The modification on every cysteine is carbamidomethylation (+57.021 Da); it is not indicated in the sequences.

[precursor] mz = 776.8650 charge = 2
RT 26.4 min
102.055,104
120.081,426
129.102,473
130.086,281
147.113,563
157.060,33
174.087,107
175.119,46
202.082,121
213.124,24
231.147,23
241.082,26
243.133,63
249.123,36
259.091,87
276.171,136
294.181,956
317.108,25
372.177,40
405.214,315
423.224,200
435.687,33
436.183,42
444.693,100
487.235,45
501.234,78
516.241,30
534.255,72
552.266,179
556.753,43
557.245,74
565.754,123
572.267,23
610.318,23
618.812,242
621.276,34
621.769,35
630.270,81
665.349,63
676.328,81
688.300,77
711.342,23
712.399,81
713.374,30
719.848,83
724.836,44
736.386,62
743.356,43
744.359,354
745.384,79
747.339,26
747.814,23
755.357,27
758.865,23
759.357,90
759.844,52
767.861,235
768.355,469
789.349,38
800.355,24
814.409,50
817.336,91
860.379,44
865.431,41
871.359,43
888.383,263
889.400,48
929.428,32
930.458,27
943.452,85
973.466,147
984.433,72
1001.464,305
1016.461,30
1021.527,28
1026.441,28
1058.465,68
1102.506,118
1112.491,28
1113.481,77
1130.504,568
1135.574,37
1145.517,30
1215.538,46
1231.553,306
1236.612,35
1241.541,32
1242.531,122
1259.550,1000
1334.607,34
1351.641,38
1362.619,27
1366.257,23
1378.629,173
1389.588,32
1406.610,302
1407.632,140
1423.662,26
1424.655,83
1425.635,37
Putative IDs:
- NSDTNREALEEFK | 0.99
Calculated mass: 1551.7165 Da; Precursor mass error: -0.7 ppm; Explained intensity: 84%; Measured neutral mass: 1551.715 Da; Residues whose order the peaks leave open: none
Matched peaks: 1259.550 = b11 | 294.181 = y2 | 1130.504 = b10 | 147.113 = y1 | 129.102 = y1-H2O | 768.355 = precursor-NH3^2+ | 120.081 = imm F | 405.214 = y3-H2O | 1231.553 = a11 | 1001.464 = b9 | 1406.610 = b12 | 130.086 = y1-NH3 | 888.383 = b8 | 618.812 = y10^2+ | 767.861 = precursor-H2O^2+ | 423.224 = y3 | 552.266 = y4 | 1378.629 = a12 | 973.466 = a9 | 276.171 = y2-H2O | 565.754 = b10^2+ | 1242.531 = b11-NH3 | 202.082 = b2 | 1102.506 = a10 | 174.087 = a2 | 102.055 = imm E | 444.693 = b8^2+ | 817.336 = b7 | 259.091 = int(EE) | 719.848 = y12^2+ | 630.270 = b11^2+ | 676.328 = y11^2+ | 501.234 = b9^2+ | 1113.481 = b10-NH3 | 688.300 = b6 | 557.245 = b10-NH3^2+ | 534.255 = y4-H2O | 984.433 = b9-NH3 | 665.349 = y5 | 243.133 = int(LE) | 736.386 = y6 | 860.379 = a8 | 871.359 = b8-NH3 | 556.753 = b10-H2O^2+ | 436.183 = b8-NH3^2+ | 865.431 = y7 | 372.177 = int(LEE) | 789.349 = a7 | 1351.641 = y11 | 1135.574 = y9 | 1236.612 = y10 | 621.769 = b11-NH3^2+ | 621.276 = b11-H2O^2+ | 1334.607 = y11-NH3 | 435.687 = b8-H2O^2+ | 1389.588 = b12-NH3 | 1241.541 = b11-H2O | 1112.491 = b10-H2O | 1021.527 = y8 | 241.082 = int(EE-H2O) | 317.108 = b3

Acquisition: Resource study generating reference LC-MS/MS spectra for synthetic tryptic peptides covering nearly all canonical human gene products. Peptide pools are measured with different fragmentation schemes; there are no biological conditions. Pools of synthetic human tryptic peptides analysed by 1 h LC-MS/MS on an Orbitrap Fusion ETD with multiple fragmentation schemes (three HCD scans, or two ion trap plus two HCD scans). Recorded for this sample: run type: standard. Method used for fragmentation: HCD. These are synthetic peptides, not a digest.